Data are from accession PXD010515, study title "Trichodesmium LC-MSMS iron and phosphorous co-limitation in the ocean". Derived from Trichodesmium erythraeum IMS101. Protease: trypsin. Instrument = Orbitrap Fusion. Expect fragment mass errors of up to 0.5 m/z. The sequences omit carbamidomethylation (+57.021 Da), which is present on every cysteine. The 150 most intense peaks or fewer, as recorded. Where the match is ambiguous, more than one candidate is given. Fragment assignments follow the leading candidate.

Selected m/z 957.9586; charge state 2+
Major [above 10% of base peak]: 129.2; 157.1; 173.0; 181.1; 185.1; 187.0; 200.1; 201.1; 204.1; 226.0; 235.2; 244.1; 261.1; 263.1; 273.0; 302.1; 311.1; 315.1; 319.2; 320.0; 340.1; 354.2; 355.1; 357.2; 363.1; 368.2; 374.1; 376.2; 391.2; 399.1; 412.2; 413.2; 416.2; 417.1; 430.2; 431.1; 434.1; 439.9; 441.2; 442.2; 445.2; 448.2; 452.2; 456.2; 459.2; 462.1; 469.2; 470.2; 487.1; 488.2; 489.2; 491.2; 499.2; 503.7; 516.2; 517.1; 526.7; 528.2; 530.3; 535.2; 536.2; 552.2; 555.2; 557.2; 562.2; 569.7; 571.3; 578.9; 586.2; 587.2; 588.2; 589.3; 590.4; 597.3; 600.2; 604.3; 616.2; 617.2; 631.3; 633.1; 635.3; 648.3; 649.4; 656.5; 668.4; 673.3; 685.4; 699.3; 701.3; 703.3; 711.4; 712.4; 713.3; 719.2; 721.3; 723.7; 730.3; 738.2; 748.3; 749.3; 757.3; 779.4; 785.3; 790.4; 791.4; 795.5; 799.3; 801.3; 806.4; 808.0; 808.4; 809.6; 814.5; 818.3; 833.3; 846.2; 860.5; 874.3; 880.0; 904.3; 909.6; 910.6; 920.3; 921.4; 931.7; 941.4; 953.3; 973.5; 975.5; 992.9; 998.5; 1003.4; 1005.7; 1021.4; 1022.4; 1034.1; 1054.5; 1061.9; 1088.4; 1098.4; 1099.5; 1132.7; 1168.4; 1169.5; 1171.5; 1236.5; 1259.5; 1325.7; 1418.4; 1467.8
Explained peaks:
- b2, 173.0
- y2, 204.1
- b3-18, 226.0
- b3, 244.1
- y3-17, 302.1
- y3, 319.2
- b4-18, 354.2
- b4-17, 355.1
- y4-18, 430.2
- y4, 448.2
- b5-18, 469.2
- b5, 487.1
- y5, 535.2
- y5 iso1, 536.2
- b6-18, 616.2
- y6, 648.3
- b7-17, 730.3
- y7, 749.3
- y9, 920.3
- y9 iso1, 921.4
- y10-18, 1003.4
- y10, 1021.4
- y10 iso1, 1022.4
- y11, 1168.4
- y11 iso1, 1169.5
Rank 1: ATAQDFLFTGNTLSEN[Deamidated]GK - 98%
Modifications: deamidation on N16; Molecular formula: C83H127N21O31; Theoretical neutral mass: 1913.9007 Da; Mass error: +1.0 ppm; Share of listed intensity explained: 23%; Bond coverage: 12 of 17; From protein: Glycosyl transferase, family 2 (Tery_2707, Q111C8); Residues: 413-430; Species: Trichodesmium erythraeum; Observed mass: 1913.903 Da